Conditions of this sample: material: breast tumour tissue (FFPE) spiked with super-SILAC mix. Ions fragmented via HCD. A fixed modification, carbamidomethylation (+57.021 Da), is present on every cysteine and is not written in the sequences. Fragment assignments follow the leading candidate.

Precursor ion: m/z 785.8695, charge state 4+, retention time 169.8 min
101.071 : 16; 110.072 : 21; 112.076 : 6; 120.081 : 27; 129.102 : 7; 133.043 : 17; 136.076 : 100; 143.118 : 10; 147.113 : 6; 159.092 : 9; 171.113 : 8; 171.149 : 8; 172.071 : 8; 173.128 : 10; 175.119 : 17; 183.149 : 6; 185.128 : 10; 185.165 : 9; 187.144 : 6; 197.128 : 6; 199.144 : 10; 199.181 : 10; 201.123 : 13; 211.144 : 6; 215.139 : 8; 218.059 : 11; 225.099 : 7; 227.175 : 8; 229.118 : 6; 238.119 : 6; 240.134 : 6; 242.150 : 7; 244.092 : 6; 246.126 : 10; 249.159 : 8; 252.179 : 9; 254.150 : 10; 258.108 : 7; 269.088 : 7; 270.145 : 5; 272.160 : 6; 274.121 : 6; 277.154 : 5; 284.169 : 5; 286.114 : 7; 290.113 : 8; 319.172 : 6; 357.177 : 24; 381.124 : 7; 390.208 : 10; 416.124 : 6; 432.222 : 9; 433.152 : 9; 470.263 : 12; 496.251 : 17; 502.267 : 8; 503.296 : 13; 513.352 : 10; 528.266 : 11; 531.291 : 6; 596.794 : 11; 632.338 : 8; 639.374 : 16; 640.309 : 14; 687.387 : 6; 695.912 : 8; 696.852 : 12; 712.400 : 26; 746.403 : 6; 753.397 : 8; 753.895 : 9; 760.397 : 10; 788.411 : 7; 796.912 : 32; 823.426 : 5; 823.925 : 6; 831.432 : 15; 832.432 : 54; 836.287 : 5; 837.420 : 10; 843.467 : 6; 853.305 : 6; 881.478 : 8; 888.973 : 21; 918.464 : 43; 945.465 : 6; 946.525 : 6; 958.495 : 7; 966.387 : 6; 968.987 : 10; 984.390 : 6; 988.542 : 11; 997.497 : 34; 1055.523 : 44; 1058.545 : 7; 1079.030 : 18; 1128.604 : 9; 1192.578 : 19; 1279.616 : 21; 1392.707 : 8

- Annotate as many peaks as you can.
  y1 +R	175.119
y3 +GS	319.172
y4 +A	390.208
y5 +L	503.296
y6 +E	632.338
y7 +Q	760.397
y8 +A	831.432
y9 +S	918.464
y10 +H	1055.523
y10^2+	528.266
y11 +H	1192.578
y11^2+	596.794
y12 +S	1279.616
y12^2+	640.309
y13 +L	1392.707
y13^2+	696.852
y14^2+ +L	753.397
y15^2+ +S	796.912
y16^2+ +A	832.432
y17^2+ +L	888.973
y18^2+ +C	968.987
y19^2+ +G	997.497
y20^2+ +Y	1079.030
b2 +NG	172.071
b3 +N	286.114
b4 +M[Oxidation]	433.152
y16-18^2+	823.426
y16-17^2+	823.925
b3-17	269.088
b4-17	416.124
b8-18	853.305
SL-28 internal	173.128
LA internal	185.128
LL-28 internal	199.181
SL internal	201.123
GC internal	218.059
SH internal	225.099
LL internal	227.175
LAG internal	242.150
CL-28 internal	246.126
LY-28 internal	249.159
LAS-18 internal	254.150
QE internal	258.108
LAS internal	272.160
CL internal	274.121
LY internal	277.154
YGC internal	381.124
imm Q	101.071
imm H	110.072
imm C(cam)	133.043
imm Y	136.076
y14^2+ 13C	753.895

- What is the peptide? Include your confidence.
  1. NGNM[Oxidation]YTSSLYGCLASLLSHHSAQELAGSR (confidence 0.99)

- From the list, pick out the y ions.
  y1, y3, y4, y5, y6, y7, y8, y9, y10, y11, y12, y13, y14, y15, y16, y17, y18, y19 and y20.

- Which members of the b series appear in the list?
  b2, b3 and b4.

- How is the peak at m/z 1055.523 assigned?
  For m/z 1055.523, the assignment is y10: the last 10 residues (HSAQELAGSR), charge 1+.

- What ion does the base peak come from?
  The ion imm Y accounts for m/z 136.076: the immonium ion of tyrosine.